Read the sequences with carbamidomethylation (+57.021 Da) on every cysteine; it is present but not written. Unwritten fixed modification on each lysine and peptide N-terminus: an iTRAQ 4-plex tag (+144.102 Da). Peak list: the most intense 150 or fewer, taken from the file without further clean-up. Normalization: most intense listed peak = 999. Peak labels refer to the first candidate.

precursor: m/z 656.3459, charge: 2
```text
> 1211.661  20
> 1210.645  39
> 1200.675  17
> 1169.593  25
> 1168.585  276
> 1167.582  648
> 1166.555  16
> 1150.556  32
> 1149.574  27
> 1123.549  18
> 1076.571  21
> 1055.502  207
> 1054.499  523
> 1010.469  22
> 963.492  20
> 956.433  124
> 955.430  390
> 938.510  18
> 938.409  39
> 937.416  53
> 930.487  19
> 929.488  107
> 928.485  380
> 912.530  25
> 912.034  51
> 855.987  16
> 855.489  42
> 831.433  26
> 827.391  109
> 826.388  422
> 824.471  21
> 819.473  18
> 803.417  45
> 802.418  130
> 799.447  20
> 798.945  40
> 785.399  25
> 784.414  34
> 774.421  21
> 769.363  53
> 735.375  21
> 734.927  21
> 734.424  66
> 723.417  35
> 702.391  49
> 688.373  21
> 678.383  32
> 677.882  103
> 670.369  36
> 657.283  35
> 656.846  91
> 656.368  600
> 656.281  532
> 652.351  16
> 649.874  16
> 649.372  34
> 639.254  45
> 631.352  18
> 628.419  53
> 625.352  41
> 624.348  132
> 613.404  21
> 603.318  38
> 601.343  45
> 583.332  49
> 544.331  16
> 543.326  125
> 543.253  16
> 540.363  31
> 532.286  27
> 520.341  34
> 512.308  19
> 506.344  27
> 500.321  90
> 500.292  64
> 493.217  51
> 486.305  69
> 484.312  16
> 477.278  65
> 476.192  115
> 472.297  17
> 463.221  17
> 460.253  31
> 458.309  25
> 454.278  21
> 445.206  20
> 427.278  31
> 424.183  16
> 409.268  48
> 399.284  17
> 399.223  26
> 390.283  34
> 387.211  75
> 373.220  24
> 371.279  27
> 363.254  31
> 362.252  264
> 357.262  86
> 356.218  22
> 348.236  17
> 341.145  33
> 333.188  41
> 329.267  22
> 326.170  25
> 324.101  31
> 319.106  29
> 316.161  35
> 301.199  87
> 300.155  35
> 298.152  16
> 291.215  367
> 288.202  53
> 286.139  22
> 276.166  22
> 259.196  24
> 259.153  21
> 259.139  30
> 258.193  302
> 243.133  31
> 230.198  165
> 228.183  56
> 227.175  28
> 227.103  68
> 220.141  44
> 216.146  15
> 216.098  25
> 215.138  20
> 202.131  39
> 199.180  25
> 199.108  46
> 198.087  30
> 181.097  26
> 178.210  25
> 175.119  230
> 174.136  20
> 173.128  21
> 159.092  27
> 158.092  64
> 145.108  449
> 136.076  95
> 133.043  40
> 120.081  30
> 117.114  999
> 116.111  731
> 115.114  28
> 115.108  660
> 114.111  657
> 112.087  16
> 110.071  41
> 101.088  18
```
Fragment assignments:
175.119,y1
276.166,y2
333.188,y3
493.217,y4
769.363,y6
826.388,y7
955.430,y8
1054.499,y9
258.193,b1
357.262,b2
486.305,b3
543.326,b4
819.473,b6
158.092,y1-NH3
259.139,y2-NH3
316.161,y3-NH3
476.192,y4-NH3
639.254,y5-NH3
937.416,y8-H2O
230.198,a1
329.267,a2
458.309,a3
286.139,internal-VEG
300.155,internal-EGL
319.106,internal-CGT
399.223,internal-VEGL
463.221,internal-EGLY
112.087,immonium R-NH3
133.043,immonium C(cam)
136.076,immonium Y
145.108,intact tag
114.111,reporter ion
115.108,reporter ion
115.114,reporter ion
116.111,reporter ion
117.114,reporter ion
259.196,b1 13C
544.331,b4 13C
827.391,y7 13C
956.433,y8 13C
1055.502,y9 13C
Sequence: LVEGLYCGTR - 99%
Formula: C54[13C]3H94N15[15N]O17S | Monoisotopic mass: 1310.6775 Da | Precursor error: -0.2 ppm | Cleavages seen: 8 of 9 | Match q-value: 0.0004 | Peptide ends: one end was not made by the enzyme | Order not shown by the fragments: L5-Y6

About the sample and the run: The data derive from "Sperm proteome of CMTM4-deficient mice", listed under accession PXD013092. Sample organism: Mus musculus. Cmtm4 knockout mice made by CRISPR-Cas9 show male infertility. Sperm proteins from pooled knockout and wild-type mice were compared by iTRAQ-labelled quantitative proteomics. The sample: material: sperm; itraq mix: Cmtm4 knockout and wild type. Proteolysis: trypsin. MS instrument: Q Exactive.